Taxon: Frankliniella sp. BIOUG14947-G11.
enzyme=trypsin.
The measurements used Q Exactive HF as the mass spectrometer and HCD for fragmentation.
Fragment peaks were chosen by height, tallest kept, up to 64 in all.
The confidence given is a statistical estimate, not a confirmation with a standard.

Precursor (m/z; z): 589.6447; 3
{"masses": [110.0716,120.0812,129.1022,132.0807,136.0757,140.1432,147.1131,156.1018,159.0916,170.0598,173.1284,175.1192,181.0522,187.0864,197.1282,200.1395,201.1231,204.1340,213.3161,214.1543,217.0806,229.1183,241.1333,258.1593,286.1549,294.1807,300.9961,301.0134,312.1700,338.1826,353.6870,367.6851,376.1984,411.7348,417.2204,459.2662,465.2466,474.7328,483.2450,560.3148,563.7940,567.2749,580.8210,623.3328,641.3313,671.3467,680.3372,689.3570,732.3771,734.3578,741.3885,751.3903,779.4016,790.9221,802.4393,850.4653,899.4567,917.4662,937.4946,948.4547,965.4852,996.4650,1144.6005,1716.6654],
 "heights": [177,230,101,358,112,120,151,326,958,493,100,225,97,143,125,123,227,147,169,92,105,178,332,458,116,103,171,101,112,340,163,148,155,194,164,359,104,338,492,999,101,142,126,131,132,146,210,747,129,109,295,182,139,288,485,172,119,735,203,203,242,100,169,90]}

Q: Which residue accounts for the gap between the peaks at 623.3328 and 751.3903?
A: The peaks are 128.0575 apart, matching glutamine (Q) with residue mass 128.0586.

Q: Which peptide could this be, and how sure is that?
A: WVK(+72.02)HQVDLETGNLR - probable

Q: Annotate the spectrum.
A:
175.1192 y1 +R
459.2662 y4 +GNL
560.3148 y5 +T
689.3570 y6 +E
802.4393 y7 +L
917.4662 y8 +D
1144.6005 y10 +QV
641.3313 y11^2 +H
741.3885 y12^2 +K(+72.02)
790.9221 y13^2 +V
286.1549 b2 +WV
623.3328 b4 +K(+72.02)H
312.1700 b4^2
751.3903 b5 +Q
376.1984 b5^2
850.4653 b6 +V
965.4852 b7 +D
483.2450 b7^2
671.3467 y6-18
899.4567 y8-18
563.7940 y10-18^2
732.3771 y12-18^2
734.3578 b5-17
367.6851 b5-17^2
417.2204 b6-17^2
948.4547 b7-17
474.7328 b7-17^2
258.1593 a2
937.4946 a7
201.1231 internal DL-28
229.1183 internal DL
338.1826 internal K(+72.02)H
110.0716 H immonium
159.0916 W immonium

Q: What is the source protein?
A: Apolipophorins (LOC113210405, A0A9C6UD72, Frankliniella occidentalis), residues 3201 to 3214 (other genes whose proteins hold it: 1).

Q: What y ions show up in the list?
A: y1, y4, y5, y6, y7, y8, y10, y11, y12 and y13.

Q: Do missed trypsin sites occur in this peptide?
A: Missed cleavages: none.

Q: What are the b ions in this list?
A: b2, b4, b5, b6 and b7.